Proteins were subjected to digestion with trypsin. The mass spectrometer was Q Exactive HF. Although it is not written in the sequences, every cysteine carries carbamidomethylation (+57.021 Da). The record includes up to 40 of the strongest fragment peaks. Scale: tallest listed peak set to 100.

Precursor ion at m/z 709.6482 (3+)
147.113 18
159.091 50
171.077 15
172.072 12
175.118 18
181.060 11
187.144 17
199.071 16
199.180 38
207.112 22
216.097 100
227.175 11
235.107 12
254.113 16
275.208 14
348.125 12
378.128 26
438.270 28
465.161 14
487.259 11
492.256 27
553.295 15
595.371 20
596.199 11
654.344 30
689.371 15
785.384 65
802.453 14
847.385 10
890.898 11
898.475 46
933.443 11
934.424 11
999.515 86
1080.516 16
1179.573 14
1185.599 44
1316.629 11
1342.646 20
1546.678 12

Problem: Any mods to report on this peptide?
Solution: No modifications to list.

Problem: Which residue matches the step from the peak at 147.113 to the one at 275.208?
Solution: With a residue mass of 128.095, lysine (K) matches the gap of 128.095.

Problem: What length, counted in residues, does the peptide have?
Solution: 17 residues in total.

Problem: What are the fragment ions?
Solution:
ion	m/z
y1	147.113
y2	275.208
y3	438.270
y4	553.295
y5	654.344
y6	785.384
y7	898.475
y8	999.515
y9	1185.599
y10	1316.629
y12	1546.678
y13++	847.385
y14++	890.898
b2	216.097
b2-NH3	199.071
int(SF-CO)	207.112
int(SF)	235.107
int(FDD)	378.128
int(SFDD)	465.161
imm(W)	159.091

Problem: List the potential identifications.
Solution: TNMSFDDMWTIMTDYKK - 99%

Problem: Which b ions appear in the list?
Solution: b2.